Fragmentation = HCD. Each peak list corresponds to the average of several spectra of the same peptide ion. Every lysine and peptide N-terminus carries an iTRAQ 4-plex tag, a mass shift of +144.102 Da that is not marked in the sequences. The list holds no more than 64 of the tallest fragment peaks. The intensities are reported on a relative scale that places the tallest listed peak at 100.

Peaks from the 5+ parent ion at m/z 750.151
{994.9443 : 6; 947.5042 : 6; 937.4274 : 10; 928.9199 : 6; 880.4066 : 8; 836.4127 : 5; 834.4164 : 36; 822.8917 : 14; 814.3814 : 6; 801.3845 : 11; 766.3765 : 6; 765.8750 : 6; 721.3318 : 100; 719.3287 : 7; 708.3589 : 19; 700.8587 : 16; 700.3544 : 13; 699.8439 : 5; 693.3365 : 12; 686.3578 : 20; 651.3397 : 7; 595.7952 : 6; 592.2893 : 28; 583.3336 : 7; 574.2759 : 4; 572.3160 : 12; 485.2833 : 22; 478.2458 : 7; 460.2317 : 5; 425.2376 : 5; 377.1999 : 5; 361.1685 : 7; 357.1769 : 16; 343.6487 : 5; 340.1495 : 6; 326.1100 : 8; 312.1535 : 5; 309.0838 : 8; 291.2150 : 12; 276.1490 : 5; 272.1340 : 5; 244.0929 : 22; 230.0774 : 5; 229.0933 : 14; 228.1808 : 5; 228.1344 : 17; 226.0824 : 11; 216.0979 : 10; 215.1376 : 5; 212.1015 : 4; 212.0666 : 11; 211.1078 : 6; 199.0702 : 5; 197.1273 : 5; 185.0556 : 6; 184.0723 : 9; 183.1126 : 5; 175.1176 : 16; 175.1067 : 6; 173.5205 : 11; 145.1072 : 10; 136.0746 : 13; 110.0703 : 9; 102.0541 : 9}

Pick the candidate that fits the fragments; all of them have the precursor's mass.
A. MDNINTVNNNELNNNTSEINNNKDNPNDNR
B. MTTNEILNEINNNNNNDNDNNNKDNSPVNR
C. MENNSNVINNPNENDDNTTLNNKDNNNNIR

Pick B, MTTNEILNEINNNNNNDNDNNNKDNSPVNR.

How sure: 0.99
Annotated peaks: 102.0541 imm(E) | 145.1072 cleaved tag | 175.1176 y1 | 197.1273 int(PV) | 216.0979 int(TN) | 226.0824 int(NE-H2O) | 228.1344 int(LN) | 229.0933 int(NN) | 230.0774 int(ND) | 244.0929 int(NE) | 272.1340 y2-NH3 | 276.1490 b1 | 357.1769 int(NEI) | 377.1999 b2 | 460.2317 b3-H2O | 478.2458 b3 | 485.2833 y4 | 572.3160 y5 | 574.2759 b4-H2O | 592.2893 b4 | 651.3397 y10(2+) | 686.3578 y6 | 693.3365 a5 | 699.8439 y11-NH3(2+) | 708.3589 y11(2+) | 721.3318 b5 | 765.8750 y12(2+) | 766.3765 y12(2+) isotope | 801.3845 y7 | 814.3814 y13-NH3(2+) | 822.8917 y13(2+) | 834.4164 b6 | 880.4066 y14(2+) | 928.9199 y15-NH3(2+) | 937.4274 y15(2+) | 947.5042 b7